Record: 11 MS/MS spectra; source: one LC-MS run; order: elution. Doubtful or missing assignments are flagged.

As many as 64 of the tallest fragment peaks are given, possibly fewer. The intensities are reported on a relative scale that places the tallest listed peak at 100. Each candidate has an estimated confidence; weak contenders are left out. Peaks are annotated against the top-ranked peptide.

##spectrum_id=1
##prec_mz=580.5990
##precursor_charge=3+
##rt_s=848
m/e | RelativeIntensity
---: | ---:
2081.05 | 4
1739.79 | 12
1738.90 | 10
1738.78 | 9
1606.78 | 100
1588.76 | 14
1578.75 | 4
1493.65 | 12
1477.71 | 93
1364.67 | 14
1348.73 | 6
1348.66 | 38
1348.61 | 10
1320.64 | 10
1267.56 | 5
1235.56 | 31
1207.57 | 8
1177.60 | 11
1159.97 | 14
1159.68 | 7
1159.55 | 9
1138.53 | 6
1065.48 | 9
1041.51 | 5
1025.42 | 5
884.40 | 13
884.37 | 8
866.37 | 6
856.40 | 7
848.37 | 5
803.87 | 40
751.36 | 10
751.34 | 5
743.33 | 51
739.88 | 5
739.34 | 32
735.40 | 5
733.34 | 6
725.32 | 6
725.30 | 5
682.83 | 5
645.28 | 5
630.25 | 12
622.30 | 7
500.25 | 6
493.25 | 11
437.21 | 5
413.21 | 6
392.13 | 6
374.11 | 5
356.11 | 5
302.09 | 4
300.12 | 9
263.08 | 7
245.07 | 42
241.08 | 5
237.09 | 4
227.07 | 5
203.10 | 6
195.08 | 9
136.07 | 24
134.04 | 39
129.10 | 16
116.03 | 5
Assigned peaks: 134.04 y1 +D; 263.08 y2 +E; 392.13 y3 +E; 884.37 y8; 413.21 b4; 500.25 b5 +S; 743.33 b7 +QD; 856.40 b8 +L; 1041.51 b10 +GQ; 1235.56 b12 +HG; 1348.66 b13 +L; 1477.71 b14 +E; 739.34 b14++; 1606.78 b15 +E; 803.87 b15++; 116.03 y1-H2O; 245.07 y2-H2O; 374.11 y3-H2O; 866.37 y8-H2O; 725.30 b7-H2O; 1588.76 b15-H2O; 1207.57 a12; 1320.64 a13; 1578.75 a15; 1739.79 parent; 300.12 int PSD; 437.21 int HGLE; 630.25 int PSDSQD
Proposed sequence: LPSDSQDLGQHGLEED 99%
Modifications: none; Intensity explained: 67%; Bond coverage: 9 of 15; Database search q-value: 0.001

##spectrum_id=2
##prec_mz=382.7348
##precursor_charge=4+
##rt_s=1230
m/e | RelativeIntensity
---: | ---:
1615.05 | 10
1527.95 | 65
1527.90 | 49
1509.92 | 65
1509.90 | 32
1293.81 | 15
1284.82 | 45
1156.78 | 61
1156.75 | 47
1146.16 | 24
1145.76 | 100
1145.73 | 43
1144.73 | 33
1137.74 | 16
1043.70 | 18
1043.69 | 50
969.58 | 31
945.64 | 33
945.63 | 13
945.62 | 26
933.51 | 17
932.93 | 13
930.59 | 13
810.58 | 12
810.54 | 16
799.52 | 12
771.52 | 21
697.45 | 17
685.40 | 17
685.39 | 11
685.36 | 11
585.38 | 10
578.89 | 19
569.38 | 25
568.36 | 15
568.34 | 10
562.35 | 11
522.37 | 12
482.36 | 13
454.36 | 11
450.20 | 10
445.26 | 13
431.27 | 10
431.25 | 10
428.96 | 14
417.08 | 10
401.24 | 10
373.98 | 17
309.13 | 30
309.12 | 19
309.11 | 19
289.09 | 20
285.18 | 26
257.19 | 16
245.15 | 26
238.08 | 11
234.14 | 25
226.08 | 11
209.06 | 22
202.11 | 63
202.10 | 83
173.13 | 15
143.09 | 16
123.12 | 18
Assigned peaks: 234.14 y2 +SK; 562.35 y5 +SKL; 930.59 y8 +RVI; 1043.70 y9 +I; 522.37 y9++; 1156.78 y10 +L; 578.89 y10++; 1284.82 y12 +GA; 428.96 y12+++; 226.08 b2-H2O; 1527.90 parent
Proposed sequence: ENGALIRVISKLSK 90%
Modifications: none; Intensity explained: 18%; Bond coverage: 6 of 13; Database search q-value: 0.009

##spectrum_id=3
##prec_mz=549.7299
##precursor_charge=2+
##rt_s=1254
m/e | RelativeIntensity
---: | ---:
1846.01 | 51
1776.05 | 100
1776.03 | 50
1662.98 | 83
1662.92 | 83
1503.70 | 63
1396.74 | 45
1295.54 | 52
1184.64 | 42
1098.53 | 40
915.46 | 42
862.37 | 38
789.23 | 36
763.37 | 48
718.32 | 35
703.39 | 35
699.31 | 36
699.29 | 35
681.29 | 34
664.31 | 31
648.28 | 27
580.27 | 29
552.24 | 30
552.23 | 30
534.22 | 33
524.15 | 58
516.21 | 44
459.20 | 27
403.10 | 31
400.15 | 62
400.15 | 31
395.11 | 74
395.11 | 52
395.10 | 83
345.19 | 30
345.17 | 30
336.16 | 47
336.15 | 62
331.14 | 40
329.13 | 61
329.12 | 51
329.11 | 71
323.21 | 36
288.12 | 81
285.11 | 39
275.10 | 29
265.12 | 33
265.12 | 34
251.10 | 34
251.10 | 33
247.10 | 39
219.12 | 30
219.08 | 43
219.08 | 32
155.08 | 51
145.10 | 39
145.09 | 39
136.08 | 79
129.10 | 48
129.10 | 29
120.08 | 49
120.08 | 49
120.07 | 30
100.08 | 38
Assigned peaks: 329.11 y2 +M[Oxidation]Y; 400.15 y3 +A; 648.28 y5 +TF; 288.12 b3 +ATD; 552.23 b5 +YT; 699.29 b6 +F; 265.12 y2-CH4SO; 336.15 y3-CH4SO; 862.37 y7-CH4SO; 155.08 b2-H2O; 534.22 b5-H2O; 681.29 b6-H2O; 145.10 a2; 120.08 Imm-F; 136.08 Imm-Y
Proposed sequence: ATDYTFAM[Oxidation]Y 90%
Modifications: oxidation on M8; Intensity explained: 25%; Bond coverage: 5 of 8; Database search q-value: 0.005

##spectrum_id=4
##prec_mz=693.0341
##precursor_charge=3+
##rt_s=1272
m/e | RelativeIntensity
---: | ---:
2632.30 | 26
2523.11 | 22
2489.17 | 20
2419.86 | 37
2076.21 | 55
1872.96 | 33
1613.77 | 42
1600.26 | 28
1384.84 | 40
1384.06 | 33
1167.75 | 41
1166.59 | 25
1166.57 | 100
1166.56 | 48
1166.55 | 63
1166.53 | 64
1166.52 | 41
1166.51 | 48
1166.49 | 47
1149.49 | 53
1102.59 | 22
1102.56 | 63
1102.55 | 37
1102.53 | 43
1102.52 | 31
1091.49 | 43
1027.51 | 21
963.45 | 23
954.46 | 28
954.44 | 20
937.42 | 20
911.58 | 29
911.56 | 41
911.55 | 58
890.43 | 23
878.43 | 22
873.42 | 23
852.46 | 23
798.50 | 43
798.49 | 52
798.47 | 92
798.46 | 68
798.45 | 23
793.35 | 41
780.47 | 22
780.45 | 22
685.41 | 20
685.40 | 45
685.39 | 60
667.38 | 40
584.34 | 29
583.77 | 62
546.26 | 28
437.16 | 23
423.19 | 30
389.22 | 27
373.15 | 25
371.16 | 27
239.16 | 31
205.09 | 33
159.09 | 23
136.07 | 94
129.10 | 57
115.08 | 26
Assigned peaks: 954.44 y8; 1166.52 y10 +PD; 583.77 y10++; 584.34 b5; 685.39 b6 +T; 798.47 b7 +I; 911.55 b8 +I; 852.46 b14++; 937.42 y8-NH3; 1102.52 y10-CH4SO; 1149.49 y10-NH3; 667.38 b6-H2O; 780.47 b7-H2O; 136.07 Imm-Y
Proposed sequence: VDLKQTIIPDYRNM[Oxidation]IGQG 90%
Modifications: oxidation on M14; Intensity explained: 26%; Bond coverage: 6 of 17; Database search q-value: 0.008

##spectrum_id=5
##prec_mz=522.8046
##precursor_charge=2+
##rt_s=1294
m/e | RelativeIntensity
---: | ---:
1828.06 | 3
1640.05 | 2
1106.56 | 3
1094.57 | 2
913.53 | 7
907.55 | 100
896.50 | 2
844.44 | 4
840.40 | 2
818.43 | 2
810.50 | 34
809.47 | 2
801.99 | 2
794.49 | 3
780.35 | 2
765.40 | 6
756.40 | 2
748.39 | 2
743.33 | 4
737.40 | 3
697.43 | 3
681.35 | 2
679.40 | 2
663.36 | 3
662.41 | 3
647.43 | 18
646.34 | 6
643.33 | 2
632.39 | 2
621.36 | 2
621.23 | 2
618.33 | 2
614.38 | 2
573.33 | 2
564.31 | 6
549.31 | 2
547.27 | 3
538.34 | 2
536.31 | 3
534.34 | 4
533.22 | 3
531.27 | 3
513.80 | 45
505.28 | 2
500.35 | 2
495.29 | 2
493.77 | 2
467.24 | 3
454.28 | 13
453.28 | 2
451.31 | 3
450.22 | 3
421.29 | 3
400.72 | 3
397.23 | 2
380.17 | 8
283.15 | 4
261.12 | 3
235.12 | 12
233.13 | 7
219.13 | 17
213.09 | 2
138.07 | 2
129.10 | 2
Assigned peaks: 500.35 y4; 647.43 y5 +F; 810.50 y6 +Y; 907.55 y7 +P; 454.28 y7++; 235.12 b2 +HP; 400.72 b6++; 913.53 b7 +L; 397.23 y6-NH3++; 380.17 b3-H2O; 896.50 b7-NH3; 513.80 parent-H2O++; 261.12 int PY; 467.24 int YFR; 564.31 int PYFR; 663.36 int PYFRV
Proposed sequence: HPYFRVLL 95%
Modifications: none; Intensity explained: 65%; Bond coverage: 6 of 7; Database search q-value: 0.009

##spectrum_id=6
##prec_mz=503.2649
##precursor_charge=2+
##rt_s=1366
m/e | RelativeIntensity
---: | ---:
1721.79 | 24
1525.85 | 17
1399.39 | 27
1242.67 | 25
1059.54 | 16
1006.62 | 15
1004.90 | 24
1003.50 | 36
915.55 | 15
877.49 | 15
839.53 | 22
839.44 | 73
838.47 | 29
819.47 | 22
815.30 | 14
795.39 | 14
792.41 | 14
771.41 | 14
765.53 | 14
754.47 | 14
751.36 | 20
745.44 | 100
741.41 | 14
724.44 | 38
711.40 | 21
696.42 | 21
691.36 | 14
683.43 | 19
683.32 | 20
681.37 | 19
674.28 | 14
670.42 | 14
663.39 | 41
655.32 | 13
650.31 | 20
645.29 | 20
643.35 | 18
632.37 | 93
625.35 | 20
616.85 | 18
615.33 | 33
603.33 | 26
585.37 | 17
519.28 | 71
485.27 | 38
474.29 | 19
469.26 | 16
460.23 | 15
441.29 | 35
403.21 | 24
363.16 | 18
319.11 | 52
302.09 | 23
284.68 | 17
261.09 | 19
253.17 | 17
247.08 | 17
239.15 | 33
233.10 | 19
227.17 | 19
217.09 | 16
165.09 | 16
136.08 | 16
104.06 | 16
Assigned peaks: 363.16 y3 +VNM; 519.28 y4 +R; 632.37 y5 +I; 745.44 y6 +L; 261.09 b2 +EM; 643.35 b5 +LIR; 247.08 y2-NH3; 615.33 y5-NH3; 469.26 b4-H2O; 625.35 b5-H2O; 724.44 b6-H2O; 838.47 b7-H2O; 839.44 b7-NH3; 233.10 a2; 104.06 Imm-M
Proposed sequence: EMLIRVNM 80%

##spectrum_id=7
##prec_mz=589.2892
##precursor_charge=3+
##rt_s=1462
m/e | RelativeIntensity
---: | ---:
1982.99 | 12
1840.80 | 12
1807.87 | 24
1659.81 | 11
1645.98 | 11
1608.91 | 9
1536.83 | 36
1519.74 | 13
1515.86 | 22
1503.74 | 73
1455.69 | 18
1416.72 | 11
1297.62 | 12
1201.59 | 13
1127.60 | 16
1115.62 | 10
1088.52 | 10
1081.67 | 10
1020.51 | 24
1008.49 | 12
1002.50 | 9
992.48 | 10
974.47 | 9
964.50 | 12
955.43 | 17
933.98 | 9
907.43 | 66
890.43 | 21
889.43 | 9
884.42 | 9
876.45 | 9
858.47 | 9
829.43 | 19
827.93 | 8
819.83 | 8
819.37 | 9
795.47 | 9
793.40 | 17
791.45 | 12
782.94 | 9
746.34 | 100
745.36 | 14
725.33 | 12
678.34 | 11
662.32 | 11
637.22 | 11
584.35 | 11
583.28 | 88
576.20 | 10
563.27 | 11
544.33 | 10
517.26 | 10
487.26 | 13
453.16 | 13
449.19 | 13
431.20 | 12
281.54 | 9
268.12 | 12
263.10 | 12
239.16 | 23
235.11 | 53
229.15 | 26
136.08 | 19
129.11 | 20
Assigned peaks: 583.28 y5; 746.34 y6 +Y; 1088.52 y9 +DNI; 1201.59 y10 +L; 1416.72 y12 +SK; 1503.74 y13 +S; 263.10 b2 +DF; 678.34 b6; 793.40 b7 +D; 907.43 b8 +N; 1020.51 b9 +I; 955.43 y8-H2O; 889.43 b8-H2O; 1002.50 b9-H2O; 1455.69 b13-NH3; 235.11 a2; 453.16 int YSSD; 136.08 Imm-Y
Proposed sequence: DFSSKLDNIYSSDKF 99%
Modifications: none; Intensity explained: 48%; Bond coverage: 8 of 14; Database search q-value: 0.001

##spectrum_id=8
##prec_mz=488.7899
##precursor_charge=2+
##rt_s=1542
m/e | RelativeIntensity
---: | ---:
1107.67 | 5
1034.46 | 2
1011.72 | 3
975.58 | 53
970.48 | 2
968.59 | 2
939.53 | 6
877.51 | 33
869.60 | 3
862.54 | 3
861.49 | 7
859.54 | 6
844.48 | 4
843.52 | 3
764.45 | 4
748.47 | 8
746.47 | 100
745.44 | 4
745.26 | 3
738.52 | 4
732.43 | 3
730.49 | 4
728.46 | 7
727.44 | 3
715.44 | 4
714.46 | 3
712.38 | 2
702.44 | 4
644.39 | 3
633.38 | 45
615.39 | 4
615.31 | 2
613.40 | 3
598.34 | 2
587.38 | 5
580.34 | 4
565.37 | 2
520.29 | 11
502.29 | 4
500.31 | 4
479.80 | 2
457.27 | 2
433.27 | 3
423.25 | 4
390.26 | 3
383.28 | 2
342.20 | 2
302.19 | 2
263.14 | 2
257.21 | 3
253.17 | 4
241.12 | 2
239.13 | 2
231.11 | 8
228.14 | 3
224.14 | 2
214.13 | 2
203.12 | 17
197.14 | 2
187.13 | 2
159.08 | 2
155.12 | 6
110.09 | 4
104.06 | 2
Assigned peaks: 263.14 y2 +ML; 520.29 y4 +RT; 633.38 y5 +I; 746.47 y6 +I; 877.51 y7 +M; 231.11 b2 +VM; 457.27 b4 +II; 613.40 b5 +R; 714.46 b6 +T; 423.25 b7++ +M; 502.29 y4-H2O; 615.39 y5-H2O; 728.46 y6-H2O; 203.12 a2; 479.80 parent-H2O++; 383.28 int IIR
Proposed sequence: VMIIRTML 98%
Modifications: none; Intensity explained: 55%; Bond coverage: 7 of 7; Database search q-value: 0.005

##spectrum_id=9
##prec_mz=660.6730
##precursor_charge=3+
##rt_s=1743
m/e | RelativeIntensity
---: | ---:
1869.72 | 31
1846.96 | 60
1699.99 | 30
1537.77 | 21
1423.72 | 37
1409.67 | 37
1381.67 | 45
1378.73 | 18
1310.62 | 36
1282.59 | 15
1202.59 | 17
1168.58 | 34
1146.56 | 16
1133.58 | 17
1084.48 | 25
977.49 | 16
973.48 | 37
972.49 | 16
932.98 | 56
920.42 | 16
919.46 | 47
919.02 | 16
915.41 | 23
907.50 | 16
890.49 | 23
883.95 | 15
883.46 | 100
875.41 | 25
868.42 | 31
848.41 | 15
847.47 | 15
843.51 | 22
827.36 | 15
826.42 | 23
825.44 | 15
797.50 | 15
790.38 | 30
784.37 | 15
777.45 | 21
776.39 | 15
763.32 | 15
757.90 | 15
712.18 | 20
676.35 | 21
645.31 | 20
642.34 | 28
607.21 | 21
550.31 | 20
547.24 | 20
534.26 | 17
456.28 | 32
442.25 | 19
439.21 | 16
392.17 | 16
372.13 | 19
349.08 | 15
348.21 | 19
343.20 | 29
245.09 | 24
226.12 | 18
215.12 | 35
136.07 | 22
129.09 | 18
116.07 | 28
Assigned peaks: 116.07 y1 +P; 890.49 y7; 1133.58 y9 +EN; 343.20 b3 +DVK; 456.28 b4 +I; 847.47 b7 +YLD; 826.42 b13++; 883.46 b14++ +N; 932.98 b15++ +V; 1846.96 b15-H2O; 883.95 b14++ M+1
Proposed sequence: DVKIYLDENYERINVP 90%
Modifications: none; Intensity explained: 25%; Bond coverage: 7 of 15; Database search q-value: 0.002

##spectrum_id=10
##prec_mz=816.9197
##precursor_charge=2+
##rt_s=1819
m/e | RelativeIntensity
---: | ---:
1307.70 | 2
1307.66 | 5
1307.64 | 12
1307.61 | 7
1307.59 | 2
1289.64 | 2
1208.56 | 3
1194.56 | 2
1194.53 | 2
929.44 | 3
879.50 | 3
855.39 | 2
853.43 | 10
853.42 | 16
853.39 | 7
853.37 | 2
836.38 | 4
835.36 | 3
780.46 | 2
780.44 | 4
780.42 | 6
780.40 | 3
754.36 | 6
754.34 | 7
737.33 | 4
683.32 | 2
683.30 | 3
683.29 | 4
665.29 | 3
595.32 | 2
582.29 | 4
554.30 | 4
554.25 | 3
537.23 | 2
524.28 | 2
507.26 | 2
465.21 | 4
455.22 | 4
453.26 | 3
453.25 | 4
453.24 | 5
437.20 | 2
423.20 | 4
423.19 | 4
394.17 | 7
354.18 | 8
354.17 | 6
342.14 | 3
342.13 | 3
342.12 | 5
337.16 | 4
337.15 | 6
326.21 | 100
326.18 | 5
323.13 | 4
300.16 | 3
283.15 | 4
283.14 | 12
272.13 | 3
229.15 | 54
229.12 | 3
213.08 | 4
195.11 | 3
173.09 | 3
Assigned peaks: 229.15 y2 +PL; 326.21 y3 +P; 780.42 y7; 879.50 y8 +V; 272.13 b3 +AAE; 683.30 b7; 754.34 b8 +A; 853.42 b9 +V; 1194.53 b12 +PDE; 1307.61 b13 +I; 665.29 b7-H2O; 737.33 b8-NH3; 836.38 b9-NH3; 283.15 int PNA; 342.13 int PDE; 354.18 int PNAA; 453.25 int PNAAV; 455.22 int PDEI
Proposed sequence: AAEEPNAAVPDEIPPL 90%
Modifications: none; Intensity explained: 56%; Bond coverage: 7 of 15; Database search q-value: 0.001

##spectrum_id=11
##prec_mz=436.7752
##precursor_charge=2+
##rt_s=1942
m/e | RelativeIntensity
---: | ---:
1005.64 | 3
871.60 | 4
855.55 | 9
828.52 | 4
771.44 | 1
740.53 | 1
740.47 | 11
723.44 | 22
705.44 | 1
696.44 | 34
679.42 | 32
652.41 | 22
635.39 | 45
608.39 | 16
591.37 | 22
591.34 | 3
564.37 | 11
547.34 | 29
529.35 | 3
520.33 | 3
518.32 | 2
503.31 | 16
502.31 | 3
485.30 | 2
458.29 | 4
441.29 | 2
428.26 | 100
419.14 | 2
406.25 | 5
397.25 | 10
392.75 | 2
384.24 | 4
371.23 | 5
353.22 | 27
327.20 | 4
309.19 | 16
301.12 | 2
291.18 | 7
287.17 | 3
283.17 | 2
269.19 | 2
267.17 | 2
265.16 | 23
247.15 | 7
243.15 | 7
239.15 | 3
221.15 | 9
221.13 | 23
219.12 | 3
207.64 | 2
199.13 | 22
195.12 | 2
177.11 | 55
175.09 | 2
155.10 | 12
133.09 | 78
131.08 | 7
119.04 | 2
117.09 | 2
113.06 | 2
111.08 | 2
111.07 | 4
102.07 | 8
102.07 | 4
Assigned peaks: no assignments
Proposed sequence: unassigned

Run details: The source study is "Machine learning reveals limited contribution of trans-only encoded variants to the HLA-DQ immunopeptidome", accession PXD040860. Derived from Homo sapiens. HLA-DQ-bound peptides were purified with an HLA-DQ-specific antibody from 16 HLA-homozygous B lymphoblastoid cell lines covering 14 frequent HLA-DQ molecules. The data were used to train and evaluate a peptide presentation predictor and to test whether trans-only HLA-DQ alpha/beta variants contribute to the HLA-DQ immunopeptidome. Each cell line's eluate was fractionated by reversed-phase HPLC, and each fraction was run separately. Recorded for this sample: run type: fraction series; strain: IHW09023; material: HLA-homozygous B lymphoblastoid cells; medium: RPMI with 15% fetal bovine serum and sodium pyruvate; extract: HLA-DQ-bound peptides (SPVL3 antibody affinity eluate); fraction: RP-HPLC fraction 23. The peptides went into the measurement without being digested by a protease. MS used: TripleTOF 5600.